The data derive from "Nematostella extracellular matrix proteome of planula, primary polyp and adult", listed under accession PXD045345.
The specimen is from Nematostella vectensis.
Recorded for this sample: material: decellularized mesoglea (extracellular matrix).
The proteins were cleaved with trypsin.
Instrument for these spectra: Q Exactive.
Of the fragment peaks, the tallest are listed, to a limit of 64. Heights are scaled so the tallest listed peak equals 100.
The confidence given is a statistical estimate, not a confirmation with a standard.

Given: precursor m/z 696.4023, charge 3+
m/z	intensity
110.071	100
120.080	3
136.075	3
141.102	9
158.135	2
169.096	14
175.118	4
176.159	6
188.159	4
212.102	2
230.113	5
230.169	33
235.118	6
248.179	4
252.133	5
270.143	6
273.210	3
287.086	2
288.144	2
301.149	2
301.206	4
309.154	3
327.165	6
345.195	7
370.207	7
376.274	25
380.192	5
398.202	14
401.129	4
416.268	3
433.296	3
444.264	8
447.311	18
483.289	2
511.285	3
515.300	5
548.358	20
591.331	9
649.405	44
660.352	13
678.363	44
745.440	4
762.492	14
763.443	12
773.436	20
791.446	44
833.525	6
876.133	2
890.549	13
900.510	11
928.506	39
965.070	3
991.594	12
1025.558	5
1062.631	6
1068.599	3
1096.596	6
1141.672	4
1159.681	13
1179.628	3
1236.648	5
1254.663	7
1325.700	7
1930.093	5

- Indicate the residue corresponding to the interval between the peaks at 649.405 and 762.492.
  The two peaks differ by 113.087; this matches leucine or isoleucine (L/I), residue mass 113.084.

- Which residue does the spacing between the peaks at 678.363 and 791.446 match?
  The gap is 113.083, which matches leucine or isoleucine (L/I), residue mass 113.084.

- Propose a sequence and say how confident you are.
  (tmt)-DVFSIHPATGAITTAK(tmt)
Est. probability: 0.99

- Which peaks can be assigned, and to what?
  376.274 (y1); 447.311 (y2); 548.358 (y3); 649.405 (y4); 762.492 (y5); 833.525 (y6); 890.549 (y7); 991.594 (y8); 1062.631 (y9); 1159.681 (y10); 345.195 (b1); 444.264 (b2); 591.331 (b3); 678.363 (b4); 791.446 (b5); 928.506 (b6); 1025.558 (b7); 1096.596 (b8); 1254.663 (b10); 1325.700 (b11); 1141.672 (y10-H2O); 660.352 (b4-H2O); 773.436 (b5-H2O); 1179.628 (b9-H2O); 1236.648 (b10-H2O); 416.268 (a2); 900.510 (a6); 1068.599 (a8); 141.102 (internal PA-CO); 169.096 (internal PA); 212.102 (internal ATG-H2O); 230.113 (internal ATG); 235.118 (internal HP); 252.133 (internal PAT-H2O); 270.143 (internal PAT); 301.149 (internal ATGA); 327.165 (internal PATG); 398.202 (internal PATGA); 511.285 (internal PATGAI); 110.071 (imm. H); 120.080 (imm. F); 230.169 (intact tag)

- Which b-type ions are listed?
  b1, b2, b3, b4, b5, b6, b7, b8, b10 and b11.

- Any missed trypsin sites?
  No, none.

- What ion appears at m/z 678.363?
  Identity of m/z 678.363: b4 - the first 4 residues (DVFS), charge 1+.